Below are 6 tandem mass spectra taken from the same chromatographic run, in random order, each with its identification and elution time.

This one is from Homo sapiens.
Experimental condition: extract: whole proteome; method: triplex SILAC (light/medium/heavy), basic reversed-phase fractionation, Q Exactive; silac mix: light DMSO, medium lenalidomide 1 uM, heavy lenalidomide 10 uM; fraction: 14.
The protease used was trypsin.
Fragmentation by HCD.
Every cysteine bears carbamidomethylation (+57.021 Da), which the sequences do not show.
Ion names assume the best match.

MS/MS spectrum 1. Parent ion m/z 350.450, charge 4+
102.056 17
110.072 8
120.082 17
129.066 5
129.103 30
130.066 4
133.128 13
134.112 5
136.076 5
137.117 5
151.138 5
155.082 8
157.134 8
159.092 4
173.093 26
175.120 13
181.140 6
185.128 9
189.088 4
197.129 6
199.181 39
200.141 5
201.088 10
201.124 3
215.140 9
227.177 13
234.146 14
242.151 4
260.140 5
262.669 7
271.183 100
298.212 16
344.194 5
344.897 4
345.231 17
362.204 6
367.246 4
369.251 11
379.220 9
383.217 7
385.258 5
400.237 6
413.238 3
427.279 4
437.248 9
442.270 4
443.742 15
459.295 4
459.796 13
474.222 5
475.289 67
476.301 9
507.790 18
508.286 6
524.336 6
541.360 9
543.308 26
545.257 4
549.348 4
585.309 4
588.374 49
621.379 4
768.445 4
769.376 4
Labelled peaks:
y1	175.120
y4	541.360
y4^2	271.183
y6^2	379.220
y7^2	443.742
y8^2	507.790
y9^2	543.308
y10^3	400.237
b2	201.088
y3-NH3	427.279
y4-NH3	524.336
y4-NH3^2	262.669
a2	173.093
internal PLR	367.246
internal ELAK	442.270
internal KETD	474.222
imm E	102.056
Sequences that fit:
* AELAKETDPLRR (very strong)
RT (min): 26.1

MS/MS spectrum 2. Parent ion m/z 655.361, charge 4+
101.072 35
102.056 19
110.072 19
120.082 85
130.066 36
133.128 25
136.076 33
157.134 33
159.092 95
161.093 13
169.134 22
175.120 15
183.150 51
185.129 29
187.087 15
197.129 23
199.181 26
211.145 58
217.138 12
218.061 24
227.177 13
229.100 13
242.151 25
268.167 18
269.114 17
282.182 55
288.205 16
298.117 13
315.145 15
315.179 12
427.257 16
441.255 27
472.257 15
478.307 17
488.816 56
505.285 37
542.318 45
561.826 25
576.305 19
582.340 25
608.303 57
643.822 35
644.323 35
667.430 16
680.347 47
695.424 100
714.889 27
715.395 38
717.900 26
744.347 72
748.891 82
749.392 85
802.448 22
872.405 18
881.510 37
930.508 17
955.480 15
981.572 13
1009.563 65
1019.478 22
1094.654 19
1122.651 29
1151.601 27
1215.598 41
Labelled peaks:
y1	175.120
y6	744.347
y7	872.405
y8	1019.478
y10	1215.598
y10^2	608.303
y11^2	643.822
y13^2	748.891
b3	315.179
b6	582.340
b7	695.424
b8	881.510
b8^2	441.255
b9	1009.563
b9^2	505.285
b10	1122.651
b10^2	561.826
y5-H2O^2	315.145
y6-CH4SO	680.347
y8-CH4SO	955.480
y10-CH4SO	1151.601
y10-CH4SO^2	576.305
a7	667.430
a9	981.572
a10	1094.654
internal LA-CO	157.134
internal PV-CO	169.134
internal LP-CO	183.150
internal LA	185.129
internal PV	197.129
internal LL-CO	199.181
internal LP	211.145
internal LL	227.177
internal QL	242.151
internal PGL	268.167
internal PLA	282.182
internal PVFQ	472.257
internal PLAPV	478.307
imm Q	101.072
imm H	110.072
imm F	120.082
imm W	159.092
y11^2 M+1	644.323
y13^2 M+1	749.392
Sequences that fit:
* ASRPGLLWQLPLAPVFQPTSHM[+15.9949]R (very strong)
RT (min): 86.7

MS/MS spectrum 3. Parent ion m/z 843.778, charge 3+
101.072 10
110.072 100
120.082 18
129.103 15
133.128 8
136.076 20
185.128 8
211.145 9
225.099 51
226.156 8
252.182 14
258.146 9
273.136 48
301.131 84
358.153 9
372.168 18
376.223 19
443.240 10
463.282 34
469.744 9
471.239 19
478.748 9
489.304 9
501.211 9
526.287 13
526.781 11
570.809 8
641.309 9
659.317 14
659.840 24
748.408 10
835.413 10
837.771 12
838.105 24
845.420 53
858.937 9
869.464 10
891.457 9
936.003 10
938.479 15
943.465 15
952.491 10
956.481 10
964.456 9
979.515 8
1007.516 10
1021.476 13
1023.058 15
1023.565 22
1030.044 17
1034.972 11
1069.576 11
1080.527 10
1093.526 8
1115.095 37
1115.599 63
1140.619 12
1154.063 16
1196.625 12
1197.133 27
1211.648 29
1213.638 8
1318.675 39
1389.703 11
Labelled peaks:
y3	376.223
y4	489.304
y6	748.408
y9	1093.526
y11	1318.675
y11^2	659.840
y12	1389.703
y17^2	936.003
y18^2	979.515
y19^2	1030.044
y21^2	1115.095
y22^2	1196.625
b2	301.131
b3	358.153
b4	471.239
b6	659.317
b8	869.464
b9	956.481
b9^2	478.748
b10	1069.576
b11	1140.619
b11^2	570.809
b12	1211.648
b17^2	891.457
y1-H2O	129.103
y2-NH3	258.146
y7-H2O	845.420
b6-H2O	641.309
b9-H2O	938.479
b9-H2O^2	469.744
b10-H2O^2	526.287
a2	273.136
a4	443.240
precursor-H2O^3	837.771
precursor-NH3^3	838.105
internal LA	185.128
internal PI	211.145
internal PK	226.156
imm Q	101.072
imm H	110.072
imm Y	136.076
y21^2 M+1	1115.599
y22^2 M+1	1197.133
Sequences that fit:
* HYGITSPISLAAPKETDCVLTQK (very strong)
RT (min): 61.6

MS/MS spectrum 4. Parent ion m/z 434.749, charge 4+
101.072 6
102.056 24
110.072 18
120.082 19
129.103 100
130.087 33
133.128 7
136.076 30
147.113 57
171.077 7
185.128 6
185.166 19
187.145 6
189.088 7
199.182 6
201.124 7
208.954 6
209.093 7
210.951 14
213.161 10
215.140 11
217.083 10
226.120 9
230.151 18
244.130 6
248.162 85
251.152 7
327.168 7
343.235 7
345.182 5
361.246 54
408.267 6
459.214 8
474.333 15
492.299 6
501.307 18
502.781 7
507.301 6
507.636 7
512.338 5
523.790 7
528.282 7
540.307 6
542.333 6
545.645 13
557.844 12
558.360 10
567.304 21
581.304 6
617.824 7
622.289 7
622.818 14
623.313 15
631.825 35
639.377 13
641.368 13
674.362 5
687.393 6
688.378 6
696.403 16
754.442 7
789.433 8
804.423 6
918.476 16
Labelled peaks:
y1	147.113
y2	248.162
y3	361.246
y4	474.333
y8^2	501.307
y9^2	557.844
y10^2	639.377
y11^2	696.403
y12^3	507.301
y13^3	545.645
b2	217.083
b3	345.182
b4	459.214
b5	622.289
b8^2	502.781
b9^2	567.304
b10^2	631.825
y1-H2O	129.103
y1-NH3	130.087
y2-H2O	230.151
y3-H2O	343.235
y8-H2O^2	492.299
y11-H2O^2	687.393
b3-H2O	327.168
b10-H2O^2	622.818
b10-NH3^2	623.313
a2	189.088
internal LT-CO	187.145
internal LT	215.140
internal DK	244.130
internal RLEE	528.282
imm E	102.056
imm Y	136.076
y12^3 M+1	507.636
Sequences that fit:
* TDKNYIRLEELLTK (very strong)
RT (min): 61.4

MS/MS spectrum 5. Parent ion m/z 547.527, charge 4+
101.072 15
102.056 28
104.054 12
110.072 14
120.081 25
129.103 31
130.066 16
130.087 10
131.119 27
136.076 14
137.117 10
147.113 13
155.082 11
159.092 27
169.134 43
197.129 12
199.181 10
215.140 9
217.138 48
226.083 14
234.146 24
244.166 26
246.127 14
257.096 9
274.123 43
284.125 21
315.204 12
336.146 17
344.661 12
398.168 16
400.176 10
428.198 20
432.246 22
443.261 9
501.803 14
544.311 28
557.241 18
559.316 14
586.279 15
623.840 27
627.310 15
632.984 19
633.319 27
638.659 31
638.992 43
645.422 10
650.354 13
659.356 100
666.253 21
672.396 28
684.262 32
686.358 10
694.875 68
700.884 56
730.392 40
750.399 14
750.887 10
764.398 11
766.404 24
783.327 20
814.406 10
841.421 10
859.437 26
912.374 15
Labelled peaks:
y1	147.113
y2	234.146
y8^2	501.803
y9^2	559.316
y10^2	623.840
y11^2	659.356
y12^2	694.875
y17^3	638.659
b2	274.123
b4	428.198
b5	557.241
y1-H2O	129.103
y1-NH3	130.087
y11-H2O^2	650.354
y12-NH3^2	686.358
y13-NH3^2	750.399
a2	246.127
internal PGE	284.125
internal PGEN	398.168
imm Q	101.072
imm E	102.056
y17^3 M+1	638.992
Sequences that fit:
* ICPGENQAAEDELRKEISK (very strong)
RT (min): 45.7

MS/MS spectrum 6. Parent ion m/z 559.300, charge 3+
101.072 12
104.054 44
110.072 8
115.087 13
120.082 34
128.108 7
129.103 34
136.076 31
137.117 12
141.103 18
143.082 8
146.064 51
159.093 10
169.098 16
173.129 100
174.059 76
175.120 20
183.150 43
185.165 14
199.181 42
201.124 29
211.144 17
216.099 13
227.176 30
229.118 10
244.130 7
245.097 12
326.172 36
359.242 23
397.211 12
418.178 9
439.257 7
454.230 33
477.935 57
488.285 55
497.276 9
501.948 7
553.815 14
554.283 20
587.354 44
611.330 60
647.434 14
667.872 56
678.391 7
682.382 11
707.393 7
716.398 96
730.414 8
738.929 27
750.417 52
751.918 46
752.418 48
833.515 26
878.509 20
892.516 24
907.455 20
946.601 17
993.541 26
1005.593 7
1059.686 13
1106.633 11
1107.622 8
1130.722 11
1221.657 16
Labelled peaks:
y1	175.120
y3	359.242
y4	488.285
y5	587.354
y6	750.417
y7	878.509
y8	993.541
y8^2	497.276
y9	1106.633
y9^2	553.815
y10	1221.657
y10^2	611.330
y11^2	667.872
y12^2	716.398
y12^3	477.935
y13^2	751.918
b1	174.059
b2	245.097
y12-H2O^2	707.393
a1	146.064
internal AP-CO	141.103
internal AP	169.098
internal PL-CO	183.150
internal LD-CO	201.124
internal PL	211.144
internal LD	229.118
internal DK	244.130
internal PLD	326.172
internal APLD	397.211
internal PLDL	439.257
internal PLDLD	554.283
internal PLDLDK	682.382
imm M	104.054
imm Y	136.076
y13^2 M+1	752.418
Sequences that fit:
* [+42.0106]-MAPLDLDKYVEIAR (very strong)
RT (min): 90.8